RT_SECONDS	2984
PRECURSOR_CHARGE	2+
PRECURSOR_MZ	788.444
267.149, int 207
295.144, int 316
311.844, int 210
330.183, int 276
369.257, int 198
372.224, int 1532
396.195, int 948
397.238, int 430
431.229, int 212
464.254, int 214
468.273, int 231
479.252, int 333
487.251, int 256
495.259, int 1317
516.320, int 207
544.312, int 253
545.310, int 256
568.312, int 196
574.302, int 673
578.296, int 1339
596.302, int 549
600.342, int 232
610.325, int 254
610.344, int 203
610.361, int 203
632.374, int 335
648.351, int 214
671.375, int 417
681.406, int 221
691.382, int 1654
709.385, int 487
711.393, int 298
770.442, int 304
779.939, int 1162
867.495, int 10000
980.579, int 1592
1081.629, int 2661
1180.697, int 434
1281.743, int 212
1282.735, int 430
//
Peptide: FFTVTLPVALDPGAK - 99%
Mods: none
Calculated mass: 1574.8708 Da
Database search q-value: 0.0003
Observed mass: 1574.873 Da
Order not fixed by the main ion series: P12-K15
Annotated peaks:
372.22 → y(4)+
487.25 → y(5)+
600.34 → y(6)+
671.38 → y(7)+
770.44 → y(8)+
867.50 → y(9)+
980.58 → y(10)+
1081.63 → y(11)+
1180.70 → y(12)+
1281.74 → y(13)+
295.14 → b(2)+
396.20 → b(3)+
495.26 → b(4)+
596.30 → b(5)+
709.39 → b(6)+
632.37 → y(13)-H2O++
578.30 → b(5)-H2O+
691.38 → b(6)-H2O+
267.15 → a(2)+
568.31 → a(5)+
779.94 → parent-NH3++

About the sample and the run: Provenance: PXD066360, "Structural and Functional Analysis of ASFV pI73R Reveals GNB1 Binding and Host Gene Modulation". Taxonomy: Sus scrofa domesticus. Sample conditions: strain: WSL (wild boar lung cell line); material: cells; genotype: overexpression of ASFV pI73R-GFP. The peptides come from proteins digested with trypsin. Which instrument? timsTOF Pro.